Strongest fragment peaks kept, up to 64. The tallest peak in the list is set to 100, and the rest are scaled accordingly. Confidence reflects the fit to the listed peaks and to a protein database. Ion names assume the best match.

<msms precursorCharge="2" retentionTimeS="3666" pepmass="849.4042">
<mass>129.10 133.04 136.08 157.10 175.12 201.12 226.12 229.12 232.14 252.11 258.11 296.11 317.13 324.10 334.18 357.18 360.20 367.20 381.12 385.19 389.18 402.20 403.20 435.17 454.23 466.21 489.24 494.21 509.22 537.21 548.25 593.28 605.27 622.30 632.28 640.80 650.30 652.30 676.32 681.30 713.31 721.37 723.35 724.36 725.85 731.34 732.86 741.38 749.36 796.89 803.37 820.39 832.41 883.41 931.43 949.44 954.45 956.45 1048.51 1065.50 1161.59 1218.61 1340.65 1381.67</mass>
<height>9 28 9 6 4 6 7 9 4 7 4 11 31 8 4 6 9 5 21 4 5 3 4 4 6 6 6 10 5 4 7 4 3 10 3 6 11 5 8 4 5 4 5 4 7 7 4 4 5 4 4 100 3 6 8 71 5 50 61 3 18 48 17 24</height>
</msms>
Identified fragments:
a2	129.10
imm C(cam)	133.04
imm Y	136.08
b2	157.10
y1	175.12
y2	232.14
int(EQ)	258.11
int(C(+57.02)Y-CO)	296.11
b3	317.13
int(C(+57.02)Y)	324.10
int(YGL)	334.18
y3	360.20
int(C(+57.02)YG)	381.12
y4	489.24
int(C(+57.02)YGL)	494.21
a5	509.22
b5	537.21
a6	622.30
b6-H2O	632.28
b6	650.30
y5	652.30
a7	721.37
y6	723.35
b7	749.36
y7-NH3	803.37
y7	820.39
y8-H2O	931.43
y8	949.44
y9	1048.51
y10	1161.59
y11	1218.61
y12	1381.67
Likeliest peptide: GVC(+57.02)YGLVEPAYEQGR (99%)
Modified residues: carbamidomethylation on C3 | Theoretical neutral mass: 1696.7879 Da | Cleavages seen: 13 of 14 | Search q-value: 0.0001 | Order taken from the database: G1-V2
Probably mixed in: VEQPSSIPGAGPWDEK, charge 2, m/z 848.91; its peaks: b2 229.12, b3 357.18, b4 454.23, y6 731.34, b7 741.38, y9 956.45, y13 1340.65

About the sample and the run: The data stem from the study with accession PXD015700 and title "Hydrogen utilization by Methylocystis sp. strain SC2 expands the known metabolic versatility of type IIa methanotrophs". The sample was sourced from Methylocystis hydrogenophila. The sample was digested using trypsin. Spectra were acquired on Q Exactive.